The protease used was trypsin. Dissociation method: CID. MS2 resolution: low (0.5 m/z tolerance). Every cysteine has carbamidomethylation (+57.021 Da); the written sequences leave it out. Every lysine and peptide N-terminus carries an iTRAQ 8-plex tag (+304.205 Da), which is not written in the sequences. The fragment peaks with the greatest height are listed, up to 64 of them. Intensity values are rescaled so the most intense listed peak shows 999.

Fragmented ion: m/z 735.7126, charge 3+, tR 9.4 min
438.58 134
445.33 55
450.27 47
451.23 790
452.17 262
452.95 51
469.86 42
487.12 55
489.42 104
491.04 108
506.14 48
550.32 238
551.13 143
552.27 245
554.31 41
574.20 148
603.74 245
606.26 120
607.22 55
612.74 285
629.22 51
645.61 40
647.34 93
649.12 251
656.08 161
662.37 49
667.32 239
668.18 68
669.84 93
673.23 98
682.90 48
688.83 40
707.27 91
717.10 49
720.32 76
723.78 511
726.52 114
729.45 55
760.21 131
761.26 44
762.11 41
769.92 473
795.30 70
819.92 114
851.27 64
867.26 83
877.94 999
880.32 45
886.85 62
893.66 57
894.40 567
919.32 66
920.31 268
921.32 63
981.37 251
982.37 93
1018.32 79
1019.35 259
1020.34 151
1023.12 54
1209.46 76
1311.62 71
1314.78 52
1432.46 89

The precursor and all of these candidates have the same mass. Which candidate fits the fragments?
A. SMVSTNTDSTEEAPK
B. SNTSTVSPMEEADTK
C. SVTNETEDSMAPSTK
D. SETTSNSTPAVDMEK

Pick B, SNTSTVSPMEEADTK.

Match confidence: 99%
Fragment matches:
| m/z | ion |
|---|---|
| 451.23 | y_1 |
| 452.17 | y_1+i |
| 491.04 | b_7^2 |
| 506.14 | b_2 |
| 552.27 | y_2 |
| 603.74 | y_8-18^2 |
| 612.74 | y_8^2 |
| 647.34 | y_9-18^2 |
| 656.08 | y_9^2 |
| 667.32 | y_3 |
| 668.18 | y_3+i |
| 669.84 | b_10^2 |
| 720.32 | y_4-18 |
| 769.92 | b_12^2 |
| 795.30 | b_5 |
| 867.26 | y_5 |
| 877.94 | b_14^2 |
| 894.40 | b_6 |
| 981.37 | b_7 |
| 982.37 | b_7+i |
| 1209.46 | b_9 |
| 1311.62 | y_9 |